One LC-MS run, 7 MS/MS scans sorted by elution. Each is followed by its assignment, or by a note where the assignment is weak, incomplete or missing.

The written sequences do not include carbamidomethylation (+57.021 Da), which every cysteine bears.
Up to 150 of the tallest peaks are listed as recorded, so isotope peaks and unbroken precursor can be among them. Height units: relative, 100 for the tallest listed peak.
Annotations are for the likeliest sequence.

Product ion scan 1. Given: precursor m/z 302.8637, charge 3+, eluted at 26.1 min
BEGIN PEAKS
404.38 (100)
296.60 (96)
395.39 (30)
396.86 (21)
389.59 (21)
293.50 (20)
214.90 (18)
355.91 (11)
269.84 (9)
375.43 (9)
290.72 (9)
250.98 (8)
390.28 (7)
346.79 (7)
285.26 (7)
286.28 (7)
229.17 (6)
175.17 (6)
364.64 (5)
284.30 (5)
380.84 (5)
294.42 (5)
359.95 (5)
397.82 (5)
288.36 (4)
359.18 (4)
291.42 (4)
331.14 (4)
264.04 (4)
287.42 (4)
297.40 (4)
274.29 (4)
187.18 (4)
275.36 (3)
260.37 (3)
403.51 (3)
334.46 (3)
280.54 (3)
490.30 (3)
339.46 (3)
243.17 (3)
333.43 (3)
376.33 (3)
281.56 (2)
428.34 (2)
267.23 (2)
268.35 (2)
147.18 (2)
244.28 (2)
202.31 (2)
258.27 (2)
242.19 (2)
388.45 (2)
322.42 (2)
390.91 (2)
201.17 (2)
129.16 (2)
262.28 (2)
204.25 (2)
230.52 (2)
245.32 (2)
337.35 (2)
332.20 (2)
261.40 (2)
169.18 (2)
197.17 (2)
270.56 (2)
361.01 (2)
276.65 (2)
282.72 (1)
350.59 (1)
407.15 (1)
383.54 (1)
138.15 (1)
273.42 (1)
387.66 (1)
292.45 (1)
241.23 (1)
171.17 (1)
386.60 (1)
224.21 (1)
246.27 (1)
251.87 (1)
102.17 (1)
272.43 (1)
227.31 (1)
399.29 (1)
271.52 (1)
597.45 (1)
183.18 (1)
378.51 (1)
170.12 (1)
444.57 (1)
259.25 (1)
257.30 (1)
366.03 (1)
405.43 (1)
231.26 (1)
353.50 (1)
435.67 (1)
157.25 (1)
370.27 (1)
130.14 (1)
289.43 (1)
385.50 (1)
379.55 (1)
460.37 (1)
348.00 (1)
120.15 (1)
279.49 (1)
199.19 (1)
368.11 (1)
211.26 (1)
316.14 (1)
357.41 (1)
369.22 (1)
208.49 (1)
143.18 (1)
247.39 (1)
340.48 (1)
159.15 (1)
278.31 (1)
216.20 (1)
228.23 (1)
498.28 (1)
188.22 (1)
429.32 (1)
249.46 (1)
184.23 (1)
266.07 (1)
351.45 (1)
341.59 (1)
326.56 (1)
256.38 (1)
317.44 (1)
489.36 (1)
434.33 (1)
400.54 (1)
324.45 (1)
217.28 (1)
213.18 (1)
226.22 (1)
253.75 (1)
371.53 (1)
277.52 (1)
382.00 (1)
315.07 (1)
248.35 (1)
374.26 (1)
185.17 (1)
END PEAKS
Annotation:
y_1: 147.18
y_3: 359.18
y_6(2+): 355.91
y_7(2+): 404.38
y_7(3+): 269.84
y_7-H2O(2+): 395.39
Shortlist:
1. VPLHTVIK [moderate, 80%]
2. anything else [very weak, 20%]
Precursor neutral mass: 905.569 Da

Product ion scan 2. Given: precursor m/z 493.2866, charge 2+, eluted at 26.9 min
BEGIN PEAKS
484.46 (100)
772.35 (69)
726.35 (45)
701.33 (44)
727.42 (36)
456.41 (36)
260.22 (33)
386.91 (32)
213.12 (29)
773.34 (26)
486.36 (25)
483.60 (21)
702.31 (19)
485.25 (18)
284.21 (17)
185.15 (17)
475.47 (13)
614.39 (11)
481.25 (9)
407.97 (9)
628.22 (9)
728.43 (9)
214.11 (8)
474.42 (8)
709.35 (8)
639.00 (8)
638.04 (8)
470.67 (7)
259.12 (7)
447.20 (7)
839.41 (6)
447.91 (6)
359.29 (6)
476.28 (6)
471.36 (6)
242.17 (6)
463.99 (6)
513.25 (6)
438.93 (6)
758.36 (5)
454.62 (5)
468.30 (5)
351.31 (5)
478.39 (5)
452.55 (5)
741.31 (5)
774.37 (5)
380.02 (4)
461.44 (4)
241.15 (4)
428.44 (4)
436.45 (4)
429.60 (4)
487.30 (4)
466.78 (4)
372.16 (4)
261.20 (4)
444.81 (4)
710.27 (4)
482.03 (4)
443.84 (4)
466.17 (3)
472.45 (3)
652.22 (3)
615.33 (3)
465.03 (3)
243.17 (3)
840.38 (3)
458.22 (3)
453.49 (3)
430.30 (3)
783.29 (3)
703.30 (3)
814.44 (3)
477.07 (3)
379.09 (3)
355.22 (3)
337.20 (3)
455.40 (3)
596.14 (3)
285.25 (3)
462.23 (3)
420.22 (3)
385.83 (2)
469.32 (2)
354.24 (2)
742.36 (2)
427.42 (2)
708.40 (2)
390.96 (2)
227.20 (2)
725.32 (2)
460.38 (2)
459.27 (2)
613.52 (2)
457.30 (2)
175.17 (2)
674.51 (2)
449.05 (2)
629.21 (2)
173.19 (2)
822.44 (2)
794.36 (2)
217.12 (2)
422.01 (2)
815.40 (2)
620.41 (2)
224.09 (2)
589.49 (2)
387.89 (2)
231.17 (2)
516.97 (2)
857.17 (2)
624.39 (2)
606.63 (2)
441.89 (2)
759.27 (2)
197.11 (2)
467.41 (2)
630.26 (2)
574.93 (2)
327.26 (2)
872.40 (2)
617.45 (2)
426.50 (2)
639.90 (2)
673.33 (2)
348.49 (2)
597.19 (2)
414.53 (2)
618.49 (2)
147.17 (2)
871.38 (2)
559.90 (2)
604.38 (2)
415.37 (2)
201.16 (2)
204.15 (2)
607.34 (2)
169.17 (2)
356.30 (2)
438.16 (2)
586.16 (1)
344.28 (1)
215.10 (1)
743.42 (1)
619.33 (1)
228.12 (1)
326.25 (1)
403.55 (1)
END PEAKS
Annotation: no assignments
Shortlist: unidentified
Precursor neutral mass: 984.559 Da

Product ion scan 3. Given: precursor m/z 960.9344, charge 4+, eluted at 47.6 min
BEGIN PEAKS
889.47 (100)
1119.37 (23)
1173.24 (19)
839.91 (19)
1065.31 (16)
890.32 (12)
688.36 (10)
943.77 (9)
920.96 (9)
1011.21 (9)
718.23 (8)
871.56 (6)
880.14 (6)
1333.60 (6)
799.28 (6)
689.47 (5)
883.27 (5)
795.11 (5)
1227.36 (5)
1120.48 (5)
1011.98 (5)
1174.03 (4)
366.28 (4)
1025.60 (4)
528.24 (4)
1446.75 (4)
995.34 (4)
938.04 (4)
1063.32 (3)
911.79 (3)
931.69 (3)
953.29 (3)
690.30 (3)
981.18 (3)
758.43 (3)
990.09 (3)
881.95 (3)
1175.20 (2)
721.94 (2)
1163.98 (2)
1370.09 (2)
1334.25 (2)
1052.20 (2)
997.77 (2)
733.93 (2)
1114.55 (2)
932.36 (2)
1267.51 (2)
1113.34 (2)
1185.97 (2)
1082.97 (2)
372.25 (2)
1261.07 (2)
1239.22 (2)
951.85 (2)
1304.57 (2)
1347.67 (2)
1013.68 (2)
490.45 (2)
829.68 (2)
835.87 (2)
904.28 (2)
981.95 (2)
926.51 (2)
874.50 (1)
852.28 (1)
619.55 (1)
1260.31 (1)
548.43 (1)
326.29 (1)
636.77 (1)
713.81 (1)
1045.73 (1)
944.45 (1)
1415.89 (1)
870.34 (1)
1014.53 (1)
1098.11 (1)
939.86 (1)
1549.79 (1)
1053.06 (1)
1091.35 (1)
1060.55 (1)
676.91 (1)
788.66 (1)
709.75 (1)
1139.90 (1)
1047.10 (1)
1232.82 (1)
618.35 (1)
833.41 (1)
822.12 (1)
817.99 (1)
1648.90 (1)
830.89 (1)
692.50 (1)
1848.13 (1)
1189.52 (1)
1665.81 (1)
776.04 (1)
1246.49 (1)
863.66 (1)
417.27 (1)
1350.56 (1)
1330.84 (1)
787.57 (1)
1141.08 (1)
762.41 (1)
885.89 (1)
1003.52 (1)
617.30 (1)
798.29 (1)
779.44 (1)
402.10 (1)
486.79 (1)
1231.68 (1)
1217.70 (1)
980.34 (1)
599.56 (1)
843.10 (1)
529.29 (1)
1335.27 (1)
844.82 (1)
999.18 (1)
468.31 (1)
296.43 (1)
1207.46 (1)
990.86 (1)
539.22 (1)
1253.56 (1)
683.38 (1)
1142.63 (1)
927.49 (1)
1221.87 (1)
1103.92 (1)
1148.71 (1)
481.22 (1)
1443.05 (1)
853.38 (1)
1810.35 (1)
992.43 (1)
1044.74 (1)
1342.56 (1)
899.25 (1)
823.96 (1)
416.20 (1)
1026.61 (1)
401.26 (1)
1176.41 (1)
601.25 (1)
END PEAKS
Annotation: no assignments
Shortlist: no reliable match
Precursor neutral mass: 3839.708 Da

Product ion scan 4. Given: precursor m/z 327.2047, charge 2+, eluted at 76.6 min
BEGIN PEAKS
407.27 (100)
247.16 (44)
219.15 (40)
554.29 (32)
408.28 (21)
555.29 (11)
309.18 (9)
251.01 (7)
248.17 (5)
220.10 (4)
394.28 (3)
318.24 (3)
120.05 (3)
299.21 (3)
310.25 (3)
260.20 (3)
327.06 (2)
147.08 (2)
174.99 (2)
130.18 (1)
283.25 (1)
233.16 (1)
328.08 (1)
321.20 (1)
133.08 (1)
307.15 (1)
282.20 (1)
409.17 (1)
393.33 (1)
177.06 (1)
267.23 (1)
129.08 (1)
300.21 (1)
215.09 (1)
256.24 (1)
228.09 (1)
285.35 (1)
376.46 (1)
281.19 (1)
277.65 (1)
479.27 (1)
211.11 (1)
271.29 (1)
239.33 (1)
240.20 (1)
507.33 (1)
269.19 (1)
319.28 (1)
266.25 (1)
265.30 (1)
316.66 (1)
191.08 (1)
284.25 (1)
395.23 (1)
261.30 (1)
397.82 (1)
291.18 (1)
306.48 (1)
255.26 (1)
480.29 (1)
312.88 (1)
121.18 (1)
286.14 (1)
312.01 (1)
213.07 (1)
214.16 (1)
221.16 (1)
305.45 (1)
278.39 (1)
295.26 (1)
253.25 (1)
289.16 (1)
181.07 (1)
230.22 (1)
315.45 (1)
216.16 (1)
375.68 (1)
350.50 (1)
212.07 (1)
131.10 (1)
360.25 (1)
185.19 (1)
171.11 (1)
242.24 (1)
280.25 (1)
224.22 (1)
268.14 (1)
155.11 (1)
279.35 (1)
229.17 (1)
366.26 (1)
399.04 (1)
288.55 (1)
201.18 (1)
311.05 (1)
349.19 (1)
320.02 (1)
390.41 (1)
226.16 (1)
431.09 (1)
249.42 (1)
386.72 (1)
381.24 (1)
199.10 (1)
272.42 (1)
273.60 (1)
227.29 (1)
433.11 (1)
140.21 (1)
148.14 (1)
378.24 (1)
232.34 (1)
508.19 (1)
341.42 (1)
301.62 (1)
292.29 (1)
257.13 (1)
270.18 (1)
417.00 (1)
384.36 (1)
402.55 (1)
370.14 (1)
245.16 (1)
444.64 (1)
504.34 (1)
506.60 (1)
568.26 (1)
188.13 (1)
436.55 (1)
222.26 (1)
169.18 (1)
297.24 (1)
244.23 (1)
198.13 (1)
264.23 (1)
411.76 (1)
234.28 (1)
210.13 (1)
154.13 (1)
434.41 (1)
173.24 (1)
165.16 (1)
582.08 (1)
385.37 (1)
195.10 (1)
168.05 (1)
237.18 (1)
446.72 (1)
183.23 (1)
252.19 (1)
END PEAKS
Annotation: no assignments
Shortlist: no confident match
Precursor neutral mass: 652.395 Da

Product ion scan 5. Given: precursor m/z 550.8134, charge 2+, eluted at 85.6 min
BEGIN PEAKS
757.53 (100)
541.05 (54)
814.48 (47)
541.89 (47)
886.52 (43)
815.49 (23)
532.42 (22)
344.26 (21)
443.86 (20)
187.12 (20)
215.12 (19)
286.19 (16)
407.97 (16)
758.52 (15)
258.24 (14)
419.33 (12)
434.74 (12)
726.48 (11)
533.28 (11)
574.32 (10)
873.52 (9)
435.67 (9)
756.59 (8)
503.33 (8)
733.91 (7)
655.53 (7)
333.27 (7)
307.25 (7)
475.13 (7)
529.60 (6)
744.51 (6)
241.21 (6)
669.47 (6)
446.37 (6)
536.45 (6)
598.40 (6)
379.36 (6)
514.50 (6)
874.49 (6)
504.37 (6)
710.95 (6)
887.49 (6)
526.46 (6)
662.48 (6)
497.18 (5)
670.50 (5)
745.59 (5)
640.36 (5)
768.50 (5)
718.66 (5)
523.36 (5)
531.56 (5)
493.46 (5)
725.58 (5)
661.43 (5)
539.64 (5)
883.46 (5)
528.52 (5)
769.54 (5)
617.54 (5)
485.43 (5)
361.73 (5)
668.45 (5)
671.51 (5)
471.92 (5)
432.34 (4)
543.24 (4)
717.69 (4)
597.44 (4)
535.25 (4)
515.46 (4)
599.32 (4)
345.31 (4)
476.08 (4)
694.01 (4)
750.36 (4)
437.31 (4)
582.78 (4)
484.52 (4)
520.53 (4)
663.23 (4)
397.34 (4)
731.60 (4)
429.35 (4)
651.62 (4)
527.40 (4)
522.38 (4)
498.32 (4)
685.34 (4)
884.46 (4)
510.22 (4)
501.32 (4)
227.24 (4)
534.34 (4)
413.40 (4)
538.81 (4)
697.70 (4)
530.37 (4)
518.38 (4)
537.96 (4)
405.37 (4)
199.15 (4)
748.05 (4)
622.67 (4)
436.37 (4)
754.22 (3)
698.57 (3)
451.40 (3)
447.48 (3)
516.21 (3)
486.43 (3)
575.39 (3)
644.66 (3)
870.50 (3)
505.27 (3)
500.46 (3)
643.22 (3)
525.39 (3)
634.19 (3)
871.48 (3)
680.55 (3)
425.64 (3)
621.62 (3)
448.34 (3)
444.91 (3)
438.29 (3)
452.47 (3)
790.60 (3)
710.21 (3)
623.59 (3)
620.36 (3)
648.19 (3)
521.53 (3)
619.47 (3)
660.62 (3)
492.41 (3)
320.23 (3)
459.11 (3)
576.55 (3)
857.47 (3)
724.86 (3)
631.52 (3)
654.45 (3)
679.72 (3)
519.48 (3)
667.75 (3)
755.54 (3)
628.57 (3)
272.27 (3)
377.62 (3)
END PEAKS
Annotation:
y_3: 333.27
y_4: 446.37
y_7: 757.53
y_8: 886.52
y_8(2+): 443.86
b_2: 215.12
b_3: 344.26
b_7: 768.50
a_2: 187.12
y_7 13C: 758.52
y_8 13C: 887.49
Shortlist:
1. DVEPLTLSVK [weak, 40%]
2. anything else [weak, 60%]
Precursor neutral mass: 1099.612 Da

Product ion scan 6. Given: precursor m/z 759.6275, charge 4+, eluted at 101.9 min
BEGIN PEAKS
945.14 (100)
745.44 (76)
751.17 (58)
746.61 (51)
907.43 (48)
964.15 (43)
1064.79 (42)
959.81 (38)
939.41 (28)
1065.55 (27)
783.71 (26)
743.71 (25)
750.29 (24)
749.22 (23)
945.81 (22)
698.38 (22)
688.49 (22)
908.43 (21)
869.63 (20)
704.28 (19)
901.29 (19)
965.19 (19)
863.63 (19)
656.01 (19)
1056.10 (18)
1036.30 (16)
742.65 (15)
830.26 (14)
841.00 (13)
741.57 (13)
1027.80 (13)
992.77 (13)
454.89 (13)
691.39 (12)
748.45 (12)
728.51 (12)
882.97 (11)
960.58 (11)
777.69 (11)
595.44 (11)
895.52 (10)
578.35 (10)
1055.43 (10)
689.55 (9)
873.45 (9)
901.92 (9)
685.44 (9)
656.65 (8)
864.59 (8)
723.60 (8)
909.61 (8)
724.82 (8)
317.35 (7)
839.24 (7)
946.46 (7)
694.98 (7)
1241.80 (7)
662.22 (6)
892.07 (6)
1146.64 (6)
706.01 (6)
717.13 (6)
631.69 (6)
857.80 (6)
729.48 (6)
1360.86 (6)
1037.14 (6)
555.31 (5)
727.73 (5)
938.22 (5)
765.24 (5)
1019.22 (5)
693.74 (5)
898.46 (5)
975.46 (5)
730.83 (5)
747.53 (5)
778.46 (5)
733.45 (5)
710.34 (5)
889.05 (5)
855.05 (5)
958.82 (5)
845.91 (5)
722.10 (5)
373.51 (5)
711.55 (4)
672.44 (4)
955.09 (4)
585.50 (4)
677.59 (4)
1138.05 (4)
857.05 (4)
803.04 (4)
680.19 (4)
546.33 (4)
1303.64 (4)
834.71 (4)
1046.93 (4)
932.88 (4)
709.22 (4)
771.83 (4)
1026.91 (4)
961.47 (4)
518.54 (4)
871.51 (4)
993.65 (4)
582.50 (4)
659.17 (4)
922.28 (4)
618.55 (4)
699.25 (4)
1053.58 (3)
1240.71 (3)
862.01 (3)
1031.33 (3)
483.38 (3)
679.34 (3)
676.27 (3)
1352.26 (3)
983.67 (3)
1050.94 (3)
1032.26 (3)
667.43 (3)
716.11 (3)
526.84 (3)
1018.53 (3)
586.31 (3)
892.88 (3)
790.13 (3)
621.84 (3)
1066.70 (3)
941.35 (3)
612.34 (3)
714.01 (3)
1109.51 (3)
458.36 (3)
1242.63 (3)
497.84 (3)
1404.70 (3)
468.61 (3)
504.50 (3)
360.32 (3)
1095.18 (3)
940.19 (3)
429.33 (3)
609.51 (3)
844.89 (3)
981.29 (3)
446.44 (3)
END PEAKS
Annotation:
y_3: 317.35
y_7: 688.49
y_8: 745.44
y_9(2+): 454.89
y_12: 1109.51
b_16(2+): 964.15
b_17(2+): 992.77
b_18(2+): 1036.30
b_18(3+): 691.39
b_19(2+): 1064.79
b_21(3+): 783.71
b_24(3+): 869.63
b_25(3+): 907.43
b_26(3+): 945.14
y_7 13C: 689.55
Shortlist:
1. ETIIAHLPERNEICSYGSGYGGNSLLGK [strong, 95%]
Modified residues: only the fixed ones
Precursor neutral mass: 3034.481 Da

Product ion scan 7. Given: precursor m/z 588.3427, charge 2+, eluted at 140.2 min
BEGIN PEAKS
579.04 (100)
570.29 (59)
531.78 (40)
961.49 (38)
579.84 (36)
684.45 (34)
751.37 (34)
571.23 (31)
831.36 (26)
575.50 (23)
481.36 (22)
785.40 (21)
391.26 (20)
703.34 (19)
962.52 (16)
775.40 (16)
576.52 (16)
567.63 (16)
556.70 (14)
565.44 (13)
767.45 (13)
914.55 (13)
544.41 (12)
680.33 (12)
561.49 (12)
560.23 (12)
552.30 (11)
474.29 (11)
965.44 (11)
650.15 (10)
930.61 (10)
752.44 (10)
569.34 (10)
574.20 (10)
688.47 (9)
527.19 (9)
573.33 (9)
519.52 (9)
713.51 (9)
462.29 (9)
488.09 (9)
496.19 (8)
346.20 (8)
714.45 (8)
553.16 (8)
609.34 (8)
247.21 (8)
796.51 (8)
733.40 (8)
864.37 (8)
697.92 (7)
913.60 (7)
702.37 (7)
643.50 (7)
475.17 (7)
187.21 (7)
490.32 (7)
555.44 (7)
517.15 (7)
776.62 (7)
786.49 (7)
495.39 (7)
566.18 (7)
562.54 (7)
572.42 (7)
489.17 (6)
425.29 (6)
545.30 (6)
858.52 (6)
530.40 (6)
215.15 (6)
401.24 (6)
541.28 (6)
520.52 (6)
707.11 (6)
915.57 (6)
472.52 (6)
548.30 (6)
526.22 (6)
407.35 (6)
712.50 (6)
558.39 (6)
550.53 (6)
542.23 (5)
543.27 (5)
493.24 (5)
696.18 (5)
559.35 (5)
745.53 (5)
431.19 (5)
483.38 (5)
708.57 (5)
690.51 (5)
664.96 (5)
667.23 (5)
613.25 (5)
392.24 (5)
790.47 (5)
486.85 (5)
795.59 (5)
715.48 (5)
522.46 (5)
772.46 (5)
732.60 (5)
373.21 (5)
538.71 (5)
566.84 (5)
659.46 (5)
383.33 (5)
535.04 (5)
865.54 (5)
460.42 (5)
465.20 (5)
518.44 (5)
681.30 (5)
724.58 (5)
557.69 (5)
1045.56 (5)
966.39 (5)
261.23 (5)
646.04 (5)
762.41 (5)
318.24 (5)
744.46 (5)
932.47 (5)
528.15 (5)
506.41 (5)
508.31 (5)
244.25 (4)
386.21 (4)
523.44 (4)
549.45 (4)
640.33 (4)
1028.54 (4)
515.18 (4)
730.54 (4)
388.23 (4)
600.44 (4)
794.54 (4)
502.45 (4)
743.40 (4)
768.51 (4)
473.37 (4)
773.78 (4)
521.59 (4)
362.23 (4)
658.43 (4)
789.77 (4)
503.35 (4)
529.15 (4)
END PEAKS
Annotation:
y_3: 391.26
y_4: 462.29
y_6: 688.47
y_7: 775.40
y_8: 961.49
y_8(2+): 481.36
b_2: 215.15
b_3: 401.24
b_4: 488.09
b_7: 785.40
b_8: 932.47
b_7-H2O: 767.45
b_8-H2O: 914.55
a_5: 573.33
parent-H2O(2+): 579.04
y_3 13C: 392.24
b_7-H2O 13C: 768.51
b_7 13C: 786.49
b_8-H2O 13C: 915.57
y_8 13C: 962.52
Shortlist:
1. TLWSLIAFPK [moderate, 75%]
2. anything else [very weak, 25%]
Precursor neutral mass: 1174.671 Da

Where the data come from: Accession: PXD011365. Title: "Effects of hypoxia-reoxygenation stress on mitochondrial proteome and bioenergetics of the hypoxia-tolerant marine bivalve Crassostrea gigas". Derived from Magallana gigas. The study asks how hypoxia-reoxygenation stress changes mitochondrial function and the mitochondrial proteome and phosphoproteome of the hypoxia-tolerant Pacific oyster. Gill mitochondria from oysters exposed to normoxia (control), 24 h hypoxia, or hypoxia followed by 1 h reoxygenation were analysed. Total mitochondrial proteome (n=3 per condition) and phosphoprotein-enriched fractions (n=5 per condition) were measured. Recorded for this sample: material: gill mitochondria; extract: phosphoprotein-enriched mitochondrial proteins. The digest was prepared with trypsin. Fragmentation method: CID. Fragments were measured at unit resolution, so match them within 0.5 m/z.